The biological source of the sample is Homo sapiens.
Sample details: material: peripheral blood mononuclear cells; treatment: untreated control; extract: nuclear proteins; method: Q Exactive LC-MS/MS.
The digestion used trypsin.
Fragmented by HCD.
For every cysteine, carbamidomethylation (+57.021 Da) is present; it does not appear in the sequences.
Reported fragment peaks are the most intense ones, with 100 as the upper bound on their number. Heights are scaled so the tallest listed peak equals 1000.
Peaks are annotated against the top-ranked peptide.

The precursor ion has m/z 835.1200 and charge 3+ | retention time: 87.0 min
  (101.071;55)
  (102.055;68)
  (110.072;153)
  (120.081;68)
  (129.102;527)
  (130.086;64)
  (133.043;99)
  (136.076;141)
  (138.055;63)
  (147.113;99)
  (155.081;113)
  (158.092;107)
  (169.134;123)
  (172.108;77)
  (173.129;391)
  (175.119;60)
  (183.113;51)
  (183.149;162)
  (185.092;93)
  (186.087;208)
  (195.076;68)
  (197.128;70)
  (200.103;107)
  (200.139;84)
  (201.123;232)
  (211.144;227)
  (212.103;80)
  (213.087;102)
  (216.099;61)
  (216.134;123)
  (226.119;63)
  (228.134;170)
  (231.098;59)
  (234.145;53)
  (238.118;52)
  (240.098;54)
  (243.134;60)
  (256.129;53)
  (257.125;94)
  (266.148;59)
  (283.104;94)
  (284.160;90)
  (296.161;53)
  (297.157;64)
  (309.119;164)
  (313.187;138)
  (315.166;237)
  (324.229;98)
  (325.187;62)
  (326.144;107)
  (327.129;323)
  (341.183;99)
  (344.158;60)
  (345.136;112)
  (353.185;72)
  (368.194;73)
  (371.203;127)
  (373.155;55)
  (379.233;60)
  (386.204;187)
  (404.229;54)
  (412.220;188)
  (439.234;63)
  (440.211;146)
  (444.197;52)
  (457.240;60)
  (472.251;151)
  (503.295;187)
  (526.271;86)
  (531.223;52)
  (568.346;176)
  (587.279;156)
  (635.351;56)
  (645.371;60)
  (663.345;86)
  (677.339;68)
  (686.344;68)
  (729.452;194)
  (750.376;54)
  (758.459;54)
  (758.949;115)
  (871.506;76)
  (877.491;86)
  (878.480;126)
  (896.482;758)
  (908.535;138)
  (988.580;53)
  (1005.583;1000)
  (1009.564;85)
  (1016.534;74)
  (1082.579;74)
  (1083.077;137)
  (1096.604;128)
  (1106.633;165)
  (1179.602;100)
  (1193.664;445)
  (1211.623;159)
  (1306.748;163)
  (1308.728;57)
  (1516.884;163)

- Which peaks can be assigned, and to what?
  y9 = 1005.58; y1-H2O = 129.10; y11 = 1193.66; a2 = 173.13; b3 = 315.17; b2 = 201.12; b4 = 386.20; y9^2+ = 503.30; y5 = 568.35; y10 = 1106.63; y14 = 1516.88; y12 = 1306.75; b5-NH3 = 440.21; y8 = 908.54; y14^2+ = 758.95; y1 = 147.11; int(PLI) = 324.23; int(NAA) = 257.13; y17^2+ = 871.51; b4-H2O = 368.19; b3-H2O = 297.16; y1-NH3 = 130.09; int(GPA) = 226.12; b5-H2O = 439.23; int(PQV) = 325.19; y12-NH3^2+ = 645.37; int(NAAS) = 344.16; int(PAPL) = 379.23; b5 = 457.24; int(PAP) = 266.15; int(AM(ox)GP) = 373.16; immonium Q = 101.07; int(TPP) = 296.16; b2-H2O = 183.11

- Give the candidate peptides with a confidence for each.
  SLNAASAM(ox)GPAPLISTPPSRPPQVK - 99%

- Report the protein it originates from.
  DNA-binding protein SATB1 (SATB1, Q01826), residues 451 to 475.

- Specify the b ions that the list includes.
  b2, b3, b4 and b5.